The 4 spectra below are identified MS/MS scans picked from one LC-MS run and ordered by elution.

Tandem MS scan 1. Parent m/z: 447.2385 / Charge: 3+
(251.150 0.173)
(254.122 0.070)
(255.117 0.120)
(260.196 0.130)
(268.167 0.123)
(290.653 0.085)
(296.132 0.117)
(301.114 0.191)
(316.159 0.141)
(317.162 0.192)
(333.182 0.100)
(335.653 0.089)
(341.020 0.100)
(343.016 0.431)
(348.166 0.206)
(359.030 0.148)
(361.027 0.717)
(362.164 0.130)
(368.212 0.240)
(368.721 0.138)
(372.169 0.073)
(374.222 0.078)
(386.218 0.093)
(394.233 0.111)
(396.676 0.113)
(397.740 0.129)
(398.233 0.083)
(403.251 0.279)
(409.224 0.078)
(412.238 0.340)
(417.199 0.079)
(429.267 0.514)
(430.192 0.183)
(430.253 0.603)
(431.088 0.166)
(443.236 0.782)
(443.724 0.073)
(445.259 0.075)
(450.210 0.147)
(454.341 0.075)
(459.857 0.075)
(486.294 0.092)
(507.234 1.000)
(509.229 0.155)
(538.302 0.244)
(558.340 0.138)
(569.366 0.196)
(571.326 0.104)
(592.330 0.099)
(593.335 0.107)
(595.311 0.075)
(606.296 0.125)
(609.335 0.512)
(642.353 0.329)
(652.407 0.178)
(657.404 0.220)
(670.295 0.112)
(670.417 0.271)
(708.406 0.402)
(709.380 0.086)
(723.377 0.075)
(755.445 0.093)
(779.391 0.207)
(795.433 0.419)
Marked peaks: y5 2+ 254.122, y6 2+ 335.653, y4-CH4SO 386.218, y5-CH4SO 443.236, y4 450.210, b4 454.341, y5 507.234, b5 569.366, y11 2+ 606.296, b6-H2O 652.407, y6 670.295, b6 670.417
Suggested sequence: KIIVDTYGGM(+15.99)AR (very high)
Matched intensity: 24% | Bond coverage: 6 of 11 | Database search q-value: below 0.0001 | Order taken from the database: I2-V4, G9-R12
Probably co-isolated: VSVATVYR (2+), giving y4 538.302, y5 609.335, y6 708.406, y7 795.433

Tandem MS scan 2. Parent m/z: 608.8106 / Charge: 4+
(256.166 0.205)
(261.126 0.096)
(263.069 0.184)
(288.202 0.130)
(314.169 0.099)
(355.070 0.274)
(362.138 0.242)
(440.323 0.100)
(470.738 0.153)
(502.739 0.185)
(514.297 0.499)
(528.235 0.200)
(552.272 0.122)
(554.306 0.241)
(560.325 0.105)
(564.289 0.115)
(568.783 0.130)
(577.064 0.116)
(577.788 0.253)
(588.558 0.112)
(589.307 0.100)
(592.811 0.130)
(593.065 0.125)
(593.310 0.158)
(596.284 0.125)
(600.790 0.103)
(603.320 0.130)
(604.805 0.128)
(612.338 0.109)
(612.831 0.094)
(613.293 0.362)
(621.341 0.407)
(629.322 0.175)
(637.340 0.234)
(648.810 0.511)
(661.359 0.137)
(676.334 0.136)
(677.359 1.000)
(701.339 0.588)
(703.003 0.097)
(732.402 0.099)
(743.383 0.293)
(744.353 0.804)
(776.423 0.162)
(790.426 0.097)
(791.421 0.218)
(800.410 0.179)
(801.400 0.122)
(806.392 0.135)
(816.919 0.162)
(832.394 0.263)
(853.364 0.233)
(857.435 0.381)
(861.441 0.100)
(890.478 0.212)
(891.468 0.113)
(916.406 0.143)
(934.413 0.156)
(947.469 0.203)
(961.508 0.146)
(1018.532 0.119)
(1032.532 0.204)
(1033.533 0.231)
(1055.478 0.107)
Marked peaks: b4 440.323, y5 554.306, y10-CH4SO 2+ 564.289, parent-CH4SO 4+ 592.811, parent-CH4SO 4+ M+1 593.065, y10 2+ 596.284, b12-H2O 2+ 612.338, b12-NH3 2+ 612.831, b12 2+ 621.341, y6-CH4SO 637.340, b13-NH3 2+ 661.359, y6 701.339, b14 2+ 743.383, y7 800.410, b15 2+ 816.919, y8 947.469
Suggested sequence: KVVLTGPSKDDTPM(+15.99)FVM(+15.99)GVNHK (high)
Matched intensity: 24% | Bond coverage: 6 of 21 | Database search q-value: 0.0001 | Order taken from the database: K1-L4, T5-T12, P13-M14, G18-K22
Probably co-isolated: VDM(+15.99)LDDPELR (2+), giving y2 288.202, b3 362.138, y4 514.297, y5 629.322, y6 744.353, y7 857.435

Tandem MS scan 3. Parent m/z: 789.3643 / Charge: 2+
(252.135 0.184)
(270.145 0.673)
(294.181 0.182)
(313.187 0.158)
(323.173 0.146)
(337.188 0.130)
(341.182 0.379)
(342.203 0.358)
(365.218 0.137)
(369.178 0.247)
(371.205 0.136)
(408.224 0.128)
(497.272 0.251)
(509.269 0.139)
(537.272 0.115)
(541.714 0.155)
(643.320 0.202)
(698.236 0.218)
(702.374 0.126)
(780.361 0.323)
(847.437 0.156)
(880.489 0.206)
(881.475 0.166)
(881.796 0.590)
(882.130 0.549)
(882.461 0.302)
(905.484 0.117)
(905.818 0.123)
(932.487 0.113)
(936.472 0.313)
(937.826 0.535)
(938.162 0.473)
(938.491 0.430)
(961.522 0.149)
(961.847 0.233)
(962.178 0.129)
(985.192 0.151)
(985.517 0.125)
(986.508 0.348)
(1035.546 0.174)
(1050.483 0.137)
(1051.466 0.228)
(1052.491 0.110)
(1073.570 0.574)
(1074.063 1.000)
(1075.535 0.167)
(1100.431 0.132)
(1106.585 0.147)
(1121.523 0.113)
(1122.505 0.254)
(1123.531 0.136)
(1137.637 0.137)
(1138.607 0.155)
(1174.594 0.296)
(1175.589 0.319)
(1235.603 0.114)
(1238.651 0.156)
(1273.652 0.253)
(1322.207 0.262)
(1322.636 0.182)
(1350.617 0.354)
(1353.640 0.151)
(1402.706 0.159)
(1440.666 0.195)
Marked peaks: y2 294.181, y3 365.218, b10-H2O 2+ 541.714, b6 698.236, parent-H2O 2+ 780.361, y8 880.489, b10 1100.431, y12 1353.640, y13 1440.666
Suggested sequence: HSDDNEPFSALAFK (high)
Matched intensity: 11% | Bond coverage: 6 of 13 | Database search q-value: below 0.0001 | Order taken from the database: D3-E6, P7-A10, F13-K14
Probably co-isolated: VADGQAVYAGLLDER (2+), giving y6 702.374, y8 936.472, y9 1035.546, y10 1106.585

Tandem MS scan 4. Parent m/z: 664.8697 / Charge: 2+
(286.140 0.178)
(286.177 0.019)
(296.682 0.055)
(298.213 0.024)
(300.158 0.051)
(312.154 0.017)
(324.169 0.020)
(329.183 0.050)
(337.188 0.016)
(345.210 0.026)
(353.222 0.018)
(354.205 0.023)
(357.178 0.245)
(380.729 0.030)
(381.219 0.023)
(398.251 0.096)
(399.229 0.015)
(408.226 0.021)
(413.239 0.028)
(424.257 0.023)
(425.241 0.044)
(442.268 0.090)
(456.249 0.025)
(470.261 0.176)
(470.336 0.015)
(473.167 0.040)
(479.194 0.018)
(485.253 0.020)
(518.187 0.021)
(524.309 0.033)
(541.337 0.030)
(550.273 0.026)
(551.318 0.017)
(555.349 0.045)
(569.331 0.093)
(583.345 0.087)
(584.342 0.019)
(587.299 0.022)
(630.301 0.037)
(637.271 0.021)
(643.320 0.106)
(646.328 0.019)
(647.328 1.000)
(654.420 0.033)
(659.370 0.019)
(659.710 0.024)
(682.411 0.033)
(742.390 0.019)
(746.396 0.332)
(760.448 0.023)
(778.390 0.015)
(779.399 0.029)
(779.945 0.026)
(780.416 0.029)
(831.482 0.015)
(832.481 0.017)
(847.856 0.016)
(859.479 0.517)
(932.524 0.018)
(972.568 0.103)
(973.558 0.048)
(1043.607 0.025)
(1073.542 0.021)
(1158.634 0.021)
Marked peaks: b3 286.140, int(AIL) 298.213, int(LDA) 300.158, y7 2+ 324.169, a4 329.183, b4 357.178, int(LDAI) 413.239, a5 442.268, b5 470.261, y6 550.273, a6 555.349, b6 583.345, y7-NH3 630.301, y7 647.328, a7 654.420, b7 682.411, y8 746.396, y9 859.479, y10 972.568, y11 1043.607, y12 1158.634
Suggested sequence: GLDAILVPGGFGGR (very high)
Matched intensity: 71% | Bond coverage: 7 of 13 | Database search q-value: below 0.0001 | Order taken from the database: G1-L2, G9-R14

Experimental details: Digestion of the proteins employed trypsin. The measurements used Orbitrap Exploris 480 as the mass spectrometer and HCD for fragmentation.